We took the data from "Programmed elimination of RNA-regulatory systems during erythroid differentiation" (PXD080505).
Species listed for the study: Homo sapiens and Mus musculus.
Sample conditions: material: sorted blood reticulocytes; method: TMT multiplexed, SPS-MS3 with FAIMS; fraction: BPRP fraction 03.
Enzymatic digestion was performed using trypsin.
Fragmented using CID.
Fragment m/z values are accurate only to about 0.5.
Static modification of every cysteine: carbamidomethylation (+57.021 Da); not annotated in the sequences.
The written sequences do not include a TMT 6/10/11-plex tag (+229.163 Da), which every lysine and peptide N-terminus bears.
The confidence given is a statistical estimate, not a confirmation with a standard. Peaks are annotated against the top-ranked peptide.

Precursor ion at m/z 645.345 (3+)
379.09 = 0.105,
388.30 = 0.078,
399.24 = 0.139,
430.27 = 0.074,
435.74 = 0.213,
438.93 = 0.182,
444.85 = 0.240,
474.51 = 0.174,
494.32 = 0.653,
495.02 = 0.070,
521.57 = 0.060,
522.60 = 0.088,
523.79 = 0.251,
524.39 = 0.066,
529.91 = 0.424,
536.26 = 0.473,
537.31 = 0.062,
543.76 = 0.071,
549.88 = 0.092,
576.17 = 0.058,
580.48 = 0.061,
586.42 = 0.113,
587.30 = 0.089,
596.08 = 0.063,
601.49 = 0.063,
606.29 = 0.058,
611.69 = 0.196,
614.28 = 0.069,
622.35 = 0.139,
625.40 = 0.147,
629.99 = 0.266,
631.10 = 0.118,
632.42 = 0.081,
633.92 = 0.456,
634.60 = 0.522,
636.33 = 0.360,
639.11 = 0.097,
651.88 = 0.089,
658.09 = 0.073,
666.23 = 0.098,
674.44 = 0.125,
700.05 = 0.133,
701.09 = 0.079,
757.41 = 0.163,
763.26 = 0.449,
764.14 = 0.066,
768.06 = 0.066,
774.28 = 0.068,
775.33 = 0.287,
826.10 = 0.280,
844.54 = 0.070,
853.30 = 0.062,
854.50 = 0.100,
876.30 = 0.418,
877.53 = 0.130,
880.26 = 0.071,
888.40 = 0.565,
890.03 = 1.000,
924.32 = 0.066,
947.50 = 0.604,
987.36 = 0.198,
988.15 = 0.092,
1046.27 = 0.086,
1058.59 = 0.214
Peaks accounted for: {"y4": 399.24, "y5": 536.26, "y7": 763.26, "y8": 876.30, "y8++": 438.93, "y9": 947.50, "y9++": 474.51, "y10++": 523.79, "y11++": 580.48, "b4": 674.44, "b5": 775.33, "b6": 888.40, "b7": 987.36, "b7++": 494.32, "b8": 1058.59, "b8++": 529.91, "b9++": 586.42, "b11++": 700.05, "b13++": 826.10, "b14++": 854.50, "b15++": 890.03, "b5-H2O": 757.41, "b10-H2O++": 634.60, "y5 M+1": 537.31, "y7 M+1": 764.14}
Rank 1: DITDTLVAINIHDGAH
Probability correct: 0.99
PTMs: only the fixed ones
Elemental formula: C81[13C]4H137N22[15N]O28
Calculated monoisotopic mass: 1933.0108 Da
Matched intensity: 63%
Cleavages seen: 11 of 15
Organism: Mus musculus